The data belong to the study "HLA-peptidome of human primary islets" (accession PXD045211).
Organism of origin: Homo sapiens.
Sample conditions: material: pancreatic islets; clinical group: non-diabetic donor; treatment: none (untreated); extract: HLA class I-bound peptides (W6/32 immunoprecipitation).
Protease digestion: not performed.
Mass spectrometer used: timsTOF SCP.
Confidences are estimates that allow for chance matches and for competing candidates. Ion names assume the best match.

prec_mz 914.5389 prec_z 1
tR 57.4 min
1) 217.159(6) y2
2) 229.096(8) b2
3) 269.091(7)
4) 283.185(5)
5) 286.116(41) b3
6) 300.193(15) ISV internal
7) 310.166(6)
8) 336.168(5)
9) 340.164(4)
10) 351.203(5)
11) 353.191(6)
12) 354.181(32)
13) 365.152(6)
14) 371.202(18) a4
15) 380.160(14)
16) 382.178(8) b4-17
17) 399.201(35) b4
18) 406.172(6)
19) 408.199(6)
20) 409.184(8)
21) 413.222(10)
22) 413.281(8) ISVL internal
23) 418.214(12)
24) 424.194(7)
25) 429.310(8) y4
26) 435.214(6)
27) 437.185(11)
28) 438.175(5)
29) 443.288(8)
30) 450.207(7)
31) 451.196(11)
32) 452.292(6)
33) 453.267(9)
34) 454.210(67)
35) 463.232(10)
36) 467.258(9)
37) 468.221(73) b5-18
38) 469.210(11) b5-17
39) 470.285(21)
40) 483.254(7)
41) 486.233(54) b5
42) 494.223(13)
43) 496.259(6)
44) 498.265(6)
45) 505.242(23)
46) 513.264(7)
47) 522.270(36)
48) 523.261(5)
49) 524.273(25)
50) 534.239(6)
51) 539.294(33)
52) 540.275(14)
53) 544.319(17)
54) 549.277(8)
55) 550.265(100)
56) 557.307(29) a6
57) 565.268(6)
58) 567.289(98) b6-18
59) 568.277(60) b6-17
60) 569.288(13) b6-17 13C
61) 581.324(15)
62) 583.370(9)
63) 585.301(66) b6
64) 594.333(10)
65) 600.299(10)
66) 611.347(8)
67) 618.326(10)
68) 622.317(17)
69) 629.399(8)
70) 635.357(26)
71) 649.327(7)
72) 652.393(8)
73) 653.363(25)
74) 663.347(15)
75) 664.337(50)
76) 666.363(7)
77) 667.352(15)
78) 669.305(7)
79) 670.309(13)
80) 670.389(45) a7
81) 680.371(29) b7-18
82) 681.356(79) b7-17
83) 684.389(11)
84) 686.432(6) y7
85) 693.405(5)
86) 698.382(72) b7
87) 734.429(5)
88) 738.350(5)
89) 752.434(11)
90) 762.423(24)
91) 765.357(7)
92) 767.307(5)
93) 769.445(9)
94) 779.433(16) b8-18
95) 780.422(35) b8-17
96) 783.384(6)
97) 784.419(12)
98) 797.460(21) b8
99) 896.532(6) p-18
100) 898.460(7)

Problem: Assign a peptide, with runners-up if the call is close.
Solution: NNGISVLVV
ID confidence: confident, 99%

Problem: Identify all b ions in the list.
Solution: b2, b3, b4, b5, b6, b7 and b8.

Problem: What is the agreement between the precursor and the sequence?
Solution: The m/z calculates to 914.5306, so the error is +9.1 ppm.

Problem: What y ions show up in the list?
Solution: y2, y4 and y7.